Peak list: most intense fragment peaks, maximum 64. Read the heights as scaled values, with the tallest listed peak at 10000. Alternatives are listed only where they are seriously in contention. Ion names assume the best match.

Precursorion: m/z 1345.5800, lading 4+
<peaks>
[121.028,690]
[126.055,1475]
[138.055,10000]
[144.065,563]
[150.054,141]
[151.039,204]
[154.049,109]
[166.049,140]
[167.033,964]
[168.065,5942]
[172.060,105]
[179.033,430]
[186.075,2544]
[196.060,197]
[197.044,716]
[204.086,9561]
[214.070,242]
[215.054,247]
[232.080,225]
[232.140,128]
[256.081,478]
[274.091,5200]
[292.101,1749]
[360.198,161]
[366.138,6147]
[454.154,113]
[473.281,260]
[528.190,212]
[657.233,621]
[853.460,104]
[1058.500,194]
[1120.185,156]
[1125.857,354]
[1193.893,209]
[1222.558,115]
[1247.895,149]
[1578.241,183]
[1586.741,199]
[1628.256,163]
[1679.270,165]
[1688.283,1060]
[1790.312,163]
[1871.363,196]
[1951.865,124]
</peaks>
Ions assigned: none
Possible peptides: none found

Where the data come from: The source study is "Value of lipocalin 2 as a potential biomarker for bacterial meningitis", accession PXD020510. The sample is from Homo sapiens. Recorded for this sample: material: cerebrospinal fluid. Cleaved with trypsin. What were the spectra measured on? Q Exactive HF.